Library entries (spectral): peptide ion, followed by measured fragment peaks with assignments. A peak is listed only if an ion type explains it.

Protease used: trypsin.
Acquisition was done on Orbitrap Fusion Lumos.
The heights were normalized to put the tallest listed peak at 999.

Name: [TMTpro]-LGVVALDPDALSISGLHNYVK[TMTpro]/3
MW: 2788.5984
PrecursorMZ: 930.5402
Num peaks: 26
110.071 156 H immonium
284.123 206 int PDA
305.214 136 tag ion
418.296 283 b1
451.318 459 y1
475.319 153 b2
482.778 105 y5²⁺
546.392 75 a3
550.385 271 y2
567.831 72 y7²⁺
574.384 385 b3
611.348 95 y8²⁺
673.453 506 b4
713.448 285 y3
744.489 402 b5
827.491 391 y4
857.575 291 b6
909.506 194 y14²⁺
910.006 342 y14²⁺+i
964.548 289 y5
972.601 999 b7
1134.653 174 y7
1221.687 237 y8
1255.724 123 b10
1421.795 90 y10
1817.986 98 y14
Conf.: 99%